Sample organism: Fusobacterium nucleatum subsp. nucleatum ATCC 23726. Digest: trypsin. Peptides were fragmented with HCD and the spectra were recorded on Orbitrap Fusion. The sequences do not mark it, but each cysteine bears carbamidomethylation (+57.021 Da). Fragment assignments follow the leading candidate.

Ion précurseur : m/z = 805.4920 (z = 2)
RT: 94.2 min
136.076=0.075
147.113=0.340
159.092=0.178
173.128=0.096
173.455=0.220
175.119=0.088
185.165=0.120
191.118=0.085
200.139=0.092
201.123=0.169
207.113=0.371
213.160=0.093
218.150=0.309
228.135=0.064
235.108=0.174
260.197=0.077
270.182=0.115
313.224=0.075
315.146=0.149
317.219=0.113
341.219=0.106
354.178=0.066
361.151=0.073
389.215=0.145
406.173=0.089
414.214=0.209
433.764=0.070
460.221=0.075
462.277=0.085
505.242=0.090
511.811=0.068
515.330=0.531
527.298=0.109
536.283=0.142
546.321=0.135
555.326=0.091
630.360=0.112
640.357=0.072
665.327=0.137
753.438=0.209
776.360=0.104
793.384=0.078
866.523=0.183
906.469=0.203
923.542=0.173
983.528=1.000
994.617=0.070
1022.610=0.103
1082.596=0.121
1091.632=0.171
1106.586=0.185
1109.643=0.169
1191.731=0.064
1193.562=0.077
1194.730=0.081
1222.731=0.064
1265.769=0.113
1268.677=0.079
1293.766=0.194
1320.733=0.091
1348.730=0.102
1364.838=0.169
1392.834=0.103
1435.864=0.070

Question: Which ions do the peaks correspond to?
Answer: [(147.113, "y1"), (218.150, "y2"), (317.219, "y3"), (640.357, "b7"), (753.438, "b8"), (866.523, "b9"), (433.764, "b9++"), (923.542, "b10"), (462.277, "b10++"), (1022.610, "b11"), (511.811, "b11++"), (1109.643, "b12"), (555.326, "b12++"), (1222.731, "b13"), (1293.766, "b14"), (1392.834, "b15"), (200.139, "y2-H2O"), (201.123, "y2-NH3"), (1265.769, "y14-H2O"), (1091.632, "b12-H2O"), (546.321, "b12-H2O++"), (994.617, "a11"), (1194.730, "a13"), (1364.838, "a15")]

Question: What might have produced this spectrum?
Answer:
- GRLGANAILGVSLAVAK (confident)
Probably mixed in: IVGAWVPGQADNLLR, charge 2, m/z 804.95; its peaks: y1 175.119, b2 213.160, b3 270.182, b4 341.219, y4 515.330, b5 527.298, y5 630.360, y9 983.528, y10 1082.596, y11 1268.677